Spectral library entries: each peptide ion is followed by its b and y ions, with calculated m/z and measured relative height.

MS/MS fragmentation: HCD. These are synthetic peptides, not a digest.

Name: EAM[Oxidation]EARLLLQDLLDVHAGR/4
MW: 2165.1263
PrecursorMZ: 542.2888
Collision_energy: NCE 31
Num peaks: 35
175.119 7 y1
201.087 5 b2
220.622 34 y4 2+
232.140 16 y2
270.156 59 y5 2+
303.178 51 y3
327.670 22 y6 2+
348.122 6 b3
375.200 4 y10 3+
384.212 42 y7 2+
409.197 2 b7 2+
412.895 2 y11 3+
440.236 72 y4
440.754 25 y8 2+
465.739 2 b8 2+
498.267 50 y9 2+
522.281 29 b9 2+
539.305 48 y5
540.318 24 y14 3+
562.296 30 y10 2+
563.997 25 y15 3+
607.011 25 y16 3+
618.838 29 y11 2+
643.824 2 b11 2+
654.332 100 y6
656.023 11 y17 3+
675.380 2 y12 2+
767.416 61 y7
817.387 4 b7
880.500 16 y8
930.471 6 b8
995.527 26 y9
996.515 16 b18 2+
1043.555 2 b9
1123.585 5 y10

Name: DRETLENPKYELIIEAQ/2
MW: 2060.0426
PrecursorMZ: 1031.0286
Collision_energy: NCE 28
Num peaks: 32
147.076 16 y1
218.114 22 y2
272.135 3 b2
347.156 8 y3
401.178 4 b3
460.240 17 y4
478.228 1 b8 2+
502.226 7 b4
542.275 1 b9 2+
573.324 6 y5
615.310 17 b5
623.807 7 b10 2+
686.408 3 y6
688.328 24 b11 2+
744.352 41 b6
744.870 42 b12 2+
801.412 56 b13 2+
815.451 3 y7
857.954 36 b14 2+
858.395 100 b7
922.475 43 b15 2+
955.448 8 b8
957.994 39 b16 2+
973.515 13 y16 2+
978.514 3 y8
1083.543 20 b9
1203.662 7 y10
1246.606 10 b10
1317.705 2 y11
1375.649 7 b11
1488.733 4 b12
1601.817 2 b13

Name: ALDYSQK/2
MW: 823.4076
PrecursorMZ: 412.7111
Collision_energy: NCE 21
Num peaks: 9
147.113 1 y1
185.128 27 b2
275.171 1 y2
300.155 6 b3
362.203 5 y3
377.193 8 y6 2+
525.267 12 y4
640.294 100 y5
753.378 8 y6

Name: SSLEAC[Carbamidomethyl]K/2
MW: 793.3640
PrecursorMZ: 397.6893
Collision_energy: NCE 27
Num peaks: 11
147.113 11 y1
175.071 41 b2
288.155 2 b3
307.143 30 y2
310.657 21 y5 2+
354.173 3 y6 2+
378.181 58 y3
417.198 1 b4
507.223 100 y4
620.307 99 y5
707.339 24 y6

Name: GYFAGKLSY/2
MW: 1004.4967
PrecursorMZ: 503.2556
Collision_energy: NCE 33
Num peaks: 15
182.081 35 y1
221.092 65 b2
269.113 17 y2
368.160 32 b3
382.197 8 y3
393.213 12 y7 2+
439.198 5 b4
496.219 3 b5
510.292 13 y4
567.314 99 y5
624.314 2 b6
638.351 100 y6
737.398 7 b7
785.419 58 y7
824.430 7 b8

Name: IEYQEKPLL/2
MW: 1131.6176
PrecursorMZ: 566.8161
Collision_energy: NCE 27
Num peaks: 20
132.102 11 y1
243.134 87 b2
245.186 4 y2
342.239 21 y3
364.221 2 y6 2+
406.197 6 b3
444.727 2 b7 2+
445.753 26 y7 2+
470.334 17 y4
501.269 3 b8 2+
510.274 1 y8 2+
534.256 3 b4
599.376 30 y5
663.298 5 b5
727.435 22 y6
791.393 3 b6
888.446 5 b7
890.498 100 y7
1001.530 12 b8
1019.541 27 y8

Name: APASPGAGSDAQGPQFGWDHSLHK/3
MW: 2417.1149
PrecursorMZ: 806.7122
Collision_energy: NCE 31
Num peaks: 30
147.113 22 y1
169.097 81 b2
240.134 53 b3
284.172 27 y2
327.166 65 b4
397.256 6 y3
481.241 9 b6
484.288 18 y4
552.278 8 b7
621.347 33 y5
676.331 22 y11 2+
696.331 18 b9
704.841 26 y12 2+
736.374 15 y6
804.389 16 y14 2+
811.358 18 b10
882.395 12 b11
905.419 9 y16 2+
922.453 20 y7
933.930 11 y17 2+
969.448 15 y18 2+
979.474 40 y8
997.959 23 y19 2+
1010.454 39 b12
1046.485 100 y20 2+
1067.475 17 b13
1090.001 20 y21 2+
1126.543 38 y9
1351.654 15 y11
1408.676 18 y12

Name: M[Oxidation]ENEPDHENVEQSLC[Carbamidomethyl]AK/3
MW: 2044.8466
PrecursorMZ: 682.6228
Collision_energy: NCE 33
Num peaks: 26
147.113 38 y1
218.150 39 y2
277.085 54 b2
378.181 72 y3
391.128 23 b3
435.158 6 b7 2+
491.265 24 y4
499.680 9 b8 2+
520.171 27 b4
556.701 21 b9 2+
578.297 64 y5
606.235 12 b10 2+
657.809 34 y11 2+
670.757 7 b11 2+
706.355 57 y6
715.322 10 y12 2+
763.849 100 y13 2+
828.370 14 y14 2+
835.398 92 y7
885.392 51 y15 2+
934.466 24 y8
949.913 16 y16 2+
1048.509 38 y9
1112.395 5 b9
1177.552 19 y10
1211.463 8 b10

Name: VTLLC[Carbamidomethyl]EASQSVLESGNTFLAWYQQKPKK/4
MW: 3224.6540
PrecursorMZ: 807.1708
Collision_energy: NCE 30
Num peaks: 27
147.113 18 y1
201.123 40 b2
314.207 15 b3
372.261 50 y3
427.292 10 b4
500.355 9 y4
587.322 12 b5
588.830 7 y9 2+
628.414 6 y5
645.372 7 y10 2+
716.365 18 b6
756.473 7 y6
787.402 26 b7
826.451 6 y13 2+
854.962 35 y14 2+
898.478 80 y15 2+
919.536 31 y7
962.999 83 y16 2+
1002.492 15 b9
1019.541 100 y17 2+
1069.076 12 y18 2+
1089.525 19 b10
1105.615 45 y8
1112.592 22 y19 2+
1176.652 40 y9
1289.736 18 y10
1436.805 9 y11

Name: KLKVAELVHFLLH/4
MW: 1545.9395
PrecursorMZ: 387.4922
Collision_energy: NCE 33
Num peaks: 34
156.077 100 y1
235.178 1 b4 2+
242.186 13 b2
265.160 4 y4 2+
269.161 26 y2
270.697 1 b5 2+
293.513 1 y7 3+
333.690 32 y5 2+
335.218 1 b6 2+
340.218 1 b9 3+
370.281 3 b3
382.245 15 y3
389.241 1 b10 3+
391.760 1 b7 2+
393.229 1 y10 3+
435.927 5 y11 3+
439.766 9 y7 2+
469.350 1 b4
473.622 3 y12 3+
504.287 7 y8 2+
509.824 4 b9 2+
529.313 19 y4
539.806 13 y9 2+
540.387 1 b5
583.358 2 b10 2+
589.340 8 y10 2+
653.388 2 y11 2+
666.372 13 y5
669.429 1 b6
782.513 3 b7
878.525 2 y7
881.582 2 b8
1007.567 1 y8
1078.604 1 y9

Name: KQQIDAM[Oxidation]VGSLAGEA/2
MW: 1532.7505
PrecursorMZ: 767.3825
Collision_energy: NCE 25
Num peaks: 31
219.098 29 y2
257.161 8 b2
276.119 54 y3
347.156 74 y4
385.219 18 b3
416.205 16 b7 2+
460.240 30 y5
465.739 18 b8 2+
494.250 52 b9 2+
498.303 48 b4
537.766 84 b10 2+
547.272 12 y6
594.308 46 b11 2+
604.294 34 y7
613.330 32 b5
629.827 100 b12 2+
658.337 65 b13 2+
684.367 29 b6
703.362 29 y8
722.859 81 b14 2+
831.403 56 b7
850.398 9 y9
921.435 7 y10
930.471 86 b8
987.493 32 b9
1036.462 6 y11
1074.525 65 b10
1187.609 69 b11
1258.646 53 b12
1277.604 4 y13
1315.667 22 b13

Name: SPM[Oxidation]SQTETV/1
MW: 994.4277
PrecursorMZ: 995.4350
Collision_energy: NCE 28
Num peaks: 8
185.092 9 b2
332.127 36 b3
419.159 42 b4
547.218 100 b5
648.266 71 b6
777.308 81 b7
878.356 47 b8
908.403 20 y8

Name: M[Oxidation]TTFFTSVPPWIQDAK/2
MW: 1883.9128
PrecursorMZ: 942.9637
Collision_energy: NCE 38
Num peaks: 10
147.113 7 y1
218.150 10 y2
249.090 59 b2
333.177 9 y3
350.138 7 b3
461.235 17 y4
574.320 11 y5
760.399 8 y6
857.452 21 y7
954.504 100 y8

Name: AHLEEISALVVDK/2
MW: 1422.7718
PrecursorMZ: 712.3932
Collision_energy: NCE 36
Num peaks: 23
147.113 16 y1
209.103 100 b2
262.140 26 y2
322.187 30 b3
361.208 19 y3
390.698 1 b7 2+
426.217 1 b8 2+
451.230 8 b4
460.277 13 y4
573.361 8 y5
580.273 11 b5
644.398 3 y6
676.875 3 y12 2+
693.357 7 b6
731.430 8 y7
780.389 6 b7
844.514 6 y8
851.426 18 b8
964.510 10 b9
973.556 4 y9
1063.578 3 b10
1102.599 7 y10
1215.683 10 y11